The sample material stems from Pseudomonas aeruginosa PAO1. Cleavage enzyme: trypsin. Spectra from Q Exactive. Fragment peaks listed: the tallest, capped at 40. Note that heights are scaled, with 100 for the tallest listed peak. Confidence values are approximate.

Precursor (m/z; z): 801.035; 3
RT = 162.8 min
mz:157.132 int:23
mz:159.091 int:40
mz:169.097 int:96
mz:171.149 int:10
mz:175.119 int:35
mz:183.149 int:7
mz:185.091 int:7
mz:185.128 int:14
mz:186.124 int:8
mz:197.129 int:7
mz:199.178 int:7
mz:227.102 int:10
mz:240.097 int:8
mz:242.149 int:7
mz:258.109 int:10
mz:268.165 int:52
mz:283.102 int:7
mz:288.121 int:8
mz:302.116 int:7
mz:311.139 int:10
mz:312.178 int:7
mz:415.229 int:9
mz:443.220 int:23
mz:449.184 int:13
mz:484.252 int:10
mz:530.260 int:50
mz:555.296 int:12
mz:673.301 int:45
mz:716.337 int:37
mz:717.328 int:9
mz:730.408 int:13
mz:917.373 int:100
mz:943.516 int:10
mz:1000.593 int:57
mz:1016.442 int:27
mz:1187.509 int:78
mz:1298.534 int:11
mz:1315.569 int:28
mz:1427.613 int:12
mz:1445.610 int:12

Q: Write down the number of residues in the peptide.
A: 20 amino acid residues.

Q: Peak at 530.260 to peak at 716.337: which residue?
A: The spacing of 186.077 matches tryptophan (W), whose residue mass is 186.079.

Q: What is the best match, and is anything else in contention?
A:
1. PAVFDWLQEQGNVDETEMHR	0.99

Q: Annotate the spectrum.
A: {"917.373": "y7", "169.097": "b2", "1187.509": "y10", "268.165": "b3", "530.260": "b5", "673.301": "y5", "159.091": "Imm-W", "716.337": "b6", "175.119": "y1", "1315.569": "y11", "1016.442": "y8", "443.220": "y3", "449.184": "internal FDW", "1298.534": "y11-NH3", "258.109": "internal QE", "415.229": "b4", "240.097": "internal QE-H2O", "312.178": "y2", "242.149": "internal LQ"}

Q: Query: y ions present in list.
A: y1, y2, y3, y5, y7, y8, y10 and y11.

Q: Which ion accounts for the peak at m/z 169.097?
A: Identity of m/z 169.097: b2 - the first 2 residues (PA), charge 1+.

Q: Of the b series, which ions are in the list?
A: b2, b3, b4, b5 and b6.